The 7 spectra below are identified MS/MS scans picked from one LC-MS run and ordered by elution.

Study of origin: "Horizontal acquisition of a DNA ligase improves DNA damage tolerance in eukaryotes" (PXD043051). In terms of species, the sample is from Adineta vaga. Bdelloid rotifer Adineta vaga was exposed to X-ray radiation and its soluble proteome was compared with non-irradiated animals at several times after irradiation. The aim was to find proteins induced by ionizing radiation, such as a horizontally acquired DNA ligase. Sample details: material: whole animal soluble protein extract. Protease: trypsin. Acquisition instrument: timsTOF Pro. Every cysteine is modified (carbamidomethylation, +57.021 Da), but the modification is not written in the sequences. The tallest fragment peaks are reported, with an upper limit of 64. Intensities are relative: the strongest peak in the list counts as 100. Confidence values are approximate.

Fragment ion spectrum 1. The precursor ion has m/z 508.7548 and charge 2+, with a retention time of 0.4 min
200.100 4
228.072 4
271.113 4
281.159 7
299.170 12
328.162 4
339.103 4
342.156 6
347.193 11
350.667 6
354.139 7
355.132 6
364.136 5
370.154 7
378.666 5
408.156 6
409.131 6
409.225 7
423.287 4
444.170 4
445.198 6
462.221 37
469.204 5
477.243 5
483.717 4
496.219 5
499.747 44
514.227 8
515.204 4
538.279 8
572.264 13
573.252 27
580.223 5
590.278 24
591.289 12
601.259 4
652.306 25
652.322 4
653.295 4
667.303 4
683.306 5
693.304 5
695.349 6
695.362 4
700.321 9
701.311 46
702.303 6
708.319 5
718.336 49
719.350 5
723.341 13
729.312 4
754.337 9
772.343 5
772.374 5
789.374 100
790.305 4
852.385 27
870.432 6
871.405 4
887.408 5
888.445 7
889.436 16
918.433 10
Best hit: QVAQQDAEK
Confidence: secure, 99%
Monoisotopic mass: 1015.4934 Da | Precursor error: +1.6 ppm | Intensity explained: 69% | Precursor neutral mass: 1015.495 Da
Ions assigned: {"347.193": "y3+", "462.221": "y4+", "590.278": "y5+", "718.336": "y6+", "789.374": "y7+", "888.445": "y8+", "299.170": "b3+", "445.198": "y4-NH3+", "572.264": "y5-H2O+", "573.252": "y5-NH3+", "700.321": "y6-H2O+", "701.311": "y6-NH3+", "350.667": "y6-H2O++", "772.343": "y7-NH3+", "870.432": "y8-H2O+", "871.405": "y8-NH3+", "281.159": "b3-H2O+", "409.225": "b4-H2O+", "652.306": "b6-H2O+", "653.295": "b6-NH3+", "723.341": "b7-H2O+", "852.385": "b8-H2O+", "499.747": "precursor-H2O++", "328.162": "int(AQQ)", "444.170": "int(QDAE)"}

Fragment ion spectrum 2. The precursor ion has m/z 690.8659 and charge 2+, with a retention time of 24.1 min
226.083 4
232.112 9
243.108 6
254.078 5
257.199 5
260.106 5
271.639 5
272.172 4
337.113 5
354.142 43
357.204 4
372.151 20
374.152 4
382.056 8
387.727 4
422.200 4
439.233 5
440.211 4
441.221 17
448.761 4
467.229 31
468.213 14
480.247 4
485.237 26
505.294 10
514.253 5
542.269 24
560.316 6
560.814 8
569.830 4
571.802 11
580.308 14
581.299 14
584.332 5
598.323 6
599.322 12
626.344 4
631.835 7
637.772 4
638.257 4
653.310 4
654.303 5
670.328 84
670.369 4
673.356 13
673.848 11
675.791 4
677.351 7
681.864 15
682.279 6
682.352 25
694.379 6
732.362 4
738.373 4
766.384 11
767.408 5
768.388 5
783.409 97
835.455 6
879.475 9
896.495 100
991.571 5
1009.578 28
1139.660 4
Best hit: ENQLLLQTHER
Confidence: secure, 99%
Monoisotopic mass: 1379.7157 Da | Precursor error: +1.1 ppm | Intensity explained: 75% | Precursor neutral mass: 1379.717 Da
Ions assigned: {"441.221": "y3+", "542.269": "y4+", "670.328": "y5+", "783.409": "y6+", "896.495": "y7+", "1009.578": "y8+", "505.294": "y8++", "626.344": "y10++", "372.151": "b3+", "485.237": "b4+", "598.323": "b5+", "653.310": "y5-NH3+", "766.384": "y6-NH3+", "879.475": "y7-NH3+", "991.571": "y8-H2O+", "560.316": "y9-H2O++", "560.814": "y9-NH3++", "226.083": "b2-H2O+", "354.142": "b3-H2O+", "467.229": "b4-H2O+", "468.213": "b4-NH3+", "580.308": "b5-H2O+", "581.299": "b5-NH3+", "694.379": "b6-NH3+", "681.864": "precursor-H2O++", "682.352": "precursor-NH3++", "243.108": "int(NQ)"}

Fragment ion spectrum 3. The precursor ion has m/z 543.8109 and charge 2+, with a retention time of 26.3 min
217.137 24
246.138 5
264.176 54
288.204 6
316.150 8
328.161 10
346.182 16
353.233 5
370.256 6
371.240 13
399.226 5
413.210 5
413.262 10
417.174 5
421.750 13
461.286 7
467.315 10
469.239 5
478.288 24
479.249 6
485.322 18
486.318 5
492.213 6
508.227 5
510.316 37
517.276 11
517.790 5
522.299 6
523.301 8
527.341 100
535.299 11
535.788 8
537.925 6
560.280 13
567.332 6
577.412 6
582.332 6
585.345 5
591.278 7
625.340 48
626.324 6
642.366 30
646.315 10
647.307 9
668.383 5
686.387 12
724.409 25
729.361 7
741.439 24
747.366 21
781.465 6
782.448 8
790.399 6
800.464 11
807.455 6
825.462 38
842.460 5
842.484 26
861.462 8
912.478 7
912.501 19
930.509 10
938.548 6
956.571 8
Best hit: MLTVDPVRR
Confidence: secure, 99%
Monoisotopic mass: 1085.6015 Da | Precursor error: +5.2 ppm | Intensity explained: 62% | Precursor neutral mass: 1085.607 Da
Ions assigned: {"527.341": "y4+", "264.176": "y4++", "642.366": "y5+", "741.439": "y6+", "842.484": "y7+", "421.750": "y7++", "478.288": "y8++", "346.182": "b3+", "560.280": "b5+", "912.501": "b8+", "413.262": "y3-NH3+", "510.316": "y4-NH3+", "625.340": "y5-NH3+", "724.409": "y6-NH3+", "825.462": "y7-NH3+", "938.548": "y8-NH3+", "217.137": "a2+", "535.299": "precursor-NH3++", "316.150": "int(TVD)", "353.233": "int(PVR)"}

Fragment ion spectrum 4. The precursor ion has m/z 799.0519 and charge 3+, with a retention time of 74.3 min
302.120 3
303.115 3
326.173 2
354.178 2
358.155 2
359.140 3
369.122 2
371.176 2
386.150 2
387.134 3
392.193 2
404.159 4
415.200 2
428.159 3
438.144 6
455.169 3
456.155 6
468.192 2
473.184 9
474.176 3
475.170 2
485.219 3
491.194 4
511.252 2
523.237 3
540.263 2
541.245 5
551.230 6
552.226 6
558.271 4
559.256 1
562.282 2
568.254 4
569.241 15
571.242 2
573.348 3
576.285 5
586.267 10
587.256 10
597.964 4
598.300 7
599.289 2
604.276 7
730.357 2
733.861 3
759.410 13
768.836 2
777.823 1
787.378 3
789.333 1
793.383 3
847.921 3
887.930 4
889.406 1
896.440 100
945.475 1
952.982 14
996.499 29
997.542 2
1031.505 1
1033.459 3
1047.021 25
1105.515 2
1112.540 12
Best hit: GNMTSIPVELCATFDADEIRR
Confidence: secure, 99%
Monoisotopic mass: 2394.1308 Da | Precursor error: +1.3 ppm | Intensity explained: 69% | Precursor neutral mass: 2394.134 Da
Ions assigned: {"573.348": "y4+", "759.410": "y6+", "511.252": "y8++", "733.861": "y12++", "847.921": "y14++", "896.440": "y15++", "952.982": "y16++", "996.499": "y17++", "1047.021": "y18++", "1112.540": "y19++", "303.115": "b3+", "404.159": "b4+", "491.194": "b5+", "604.276": "b6+", "1105.515": "y9-NH3+", "887.930": "y15-NH3++", "386.150": "b4-H2O+", "387.134": "b4-NH3+", "473.184": "b5-H2O+", "586.267": "b6-H2O+", "587.256": "b6-NH3+", "576.285": "a6+", "793.383": "precursor-NH3+++", "326.173": "int(PVE)", "599.289": "int(PVELC)"}

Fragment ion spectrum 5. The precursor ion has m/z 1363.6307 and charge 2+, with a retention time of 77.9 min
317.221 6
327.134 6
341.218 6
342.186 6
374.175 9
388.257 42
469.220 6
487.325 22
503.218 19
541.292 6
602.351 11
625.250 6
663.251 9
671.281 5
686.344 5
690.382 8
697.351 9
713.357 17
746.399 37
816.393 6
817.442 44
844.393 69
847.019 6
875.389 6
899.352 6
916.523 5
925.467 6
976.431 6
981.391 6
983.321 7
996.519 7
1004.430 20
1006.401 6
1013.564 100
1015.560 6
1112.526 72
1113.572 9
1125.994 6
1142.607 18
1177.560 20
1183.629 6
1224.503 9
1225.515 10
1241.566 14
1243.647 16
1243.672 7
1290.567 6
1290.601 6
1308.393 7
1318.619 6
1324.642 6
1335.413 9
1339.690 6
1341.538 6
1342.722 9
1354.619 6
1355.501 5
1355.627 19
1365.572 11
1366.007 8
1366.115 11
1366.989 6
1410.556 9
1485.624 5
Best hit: MIEEPLMCGYCVTEPVAGSDVAGIK
Confidence: secure, 99%
Monoisotopic mass: 2725.2471 Da | Precursor error: -0.1 ppm | Intensity explained: 66% | Precursor neutral mass: 2725.247 Da
Ions assigned: {"317.221": "y3+", "388.257": "y4+", "487.325": "y5+", "602.351": "y6+", "746.399": "y8+", "817.442": "y9+", "916.523": "y10+", "1013.564": "y11+", "1142.607": "y12+", "1243.647": "y13+", "1342.722": "y14+", "1112.526": "y21++", "1241.566": "y23++", "374.175": "b3+", "503.218": "b4+", "713.357": "b6+", "844.393": "b7+", "1004.430": "b8+", "1224.503": "b10+", "976.431": "a8+", "1354.619": "precursor-H2O++", "341.218": "int(VAGI)", "342.186": "int(PLM)", "1225.515": "b10+ 13C"}

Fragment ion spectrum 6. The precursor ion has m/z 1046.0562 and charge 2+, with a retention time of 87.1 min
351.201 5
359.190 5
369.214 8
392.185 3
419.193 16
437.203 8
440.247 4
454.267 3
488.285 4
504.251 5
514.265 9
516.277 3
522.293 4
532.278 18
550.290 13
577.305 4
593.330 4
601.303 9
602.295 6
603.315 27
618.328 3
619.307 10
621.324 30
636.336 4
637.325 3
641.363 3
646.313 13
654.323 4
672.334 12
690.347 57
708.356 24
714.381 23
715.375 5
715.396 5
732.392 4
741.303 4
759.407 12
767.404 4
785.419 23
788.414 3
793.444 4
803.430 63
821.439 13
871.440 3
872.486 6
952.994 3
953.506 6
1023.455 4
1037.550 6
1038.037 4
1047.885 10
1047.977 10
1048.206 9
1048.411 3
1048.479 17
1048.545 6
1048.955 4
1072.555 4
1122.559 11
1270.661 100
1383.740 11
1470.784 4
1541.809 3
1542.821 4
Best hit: SVYSLASIPTAELIDQVER
Confidence: secure, 99%
Monoisotopic mass: 2090.0895 Da | Precursor error: +4.0 ppm | Intensity explained: 66% | Precursor neutral mass: 2090.098 Da
Ions assigned: {"646.313": "y5+", "759.407": "y6+", "872.486": "y7+", "1072.555": "y9+", "1270.661": "y11+", "1383.740": "y12+", "1470.784": "y13+", "1541.809": "y14+", "952.994": "y17++", "437.203": "b4+", "550.290": "b5+", "621.324": "b6+", "708.356": "b7+", "821.439": "b8+", "514.265": "y4-NH3+", "419.193": "b4-H2O+", "532.278": "b5-H2O+", "603.315": "b6-H2O+", "690.347": "b7-H2O+", "803.430": "b8-H2O+", "1542.821": "b15-H2O+", "522.293": "a5+", "593.330": "a6+", "793.444": "a8+", "1037.550": "precursor-NH3++", "359.190": "int(SLAS)", "369.214": "int(ASIP)"}

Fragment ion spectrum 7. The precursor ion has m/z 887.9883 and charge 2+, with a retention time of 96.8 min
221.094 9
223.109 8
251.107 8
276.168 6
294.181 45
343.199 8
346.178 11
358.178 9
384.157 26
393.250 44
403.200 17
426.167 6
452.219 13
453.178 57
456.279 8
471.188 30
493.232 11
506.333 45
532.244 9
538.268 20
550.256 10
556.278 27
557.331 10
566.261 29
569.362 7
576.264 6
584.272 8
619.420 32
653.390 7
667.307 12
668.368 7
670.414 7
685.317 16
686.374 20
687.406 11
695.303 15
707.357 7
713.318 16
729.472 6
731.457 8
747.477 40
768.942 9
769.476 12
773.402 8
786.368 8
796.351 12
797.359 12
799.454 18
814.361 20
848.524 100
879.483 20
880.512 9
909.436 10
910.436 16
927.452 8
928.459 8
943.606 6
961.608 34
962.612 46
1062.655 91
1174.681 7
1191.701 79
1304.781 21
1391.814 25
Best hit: GYYSLETLTQLLVFK
Confidence: secure, 99%
Monoisotopic mass: 1773.9553 Da | Precursor error: +3.8 ppm | Intensity explained: 72% | Precursor neutral mass: 1773.962 Da
Ions assigned: {"294.181": "y2+", "393.250": "y3+", "506.333": "y4+", "619.420": "y5+", "747.477": "y6+", "848.524": "y7+", "961.608": "y8+", "1062.655": "y9+", "1191.701": "y10+", "1304.781": "y11+", "1391.814": "y12+", "221.094": "b2+", "384.157": "b3+", "471.188": "b4+", "584.272": "b5+", "713.318": "b6+", "814.361": "b7+", "927.452": "b8+", "943.606": "y8-H2O+", "1174.681": "y10-NH3+", "687.406": "y12-H2O++", "768.942": "y13-H2O++", "453.178": "b4-H2O+", "566.261": "b5-H2O+", "695.303": "b6-H2O+", "796.351": "b7-H2O+", "909.436": "b8-H2O+", "556.278": "a5+", "685.317": "a6+", "786.368": "a7+", "343.199": "int(LTQ)", "456.279": "int(LTQL)", "493.232": "int(YSLE)", "928.459": "b8+ 13C"}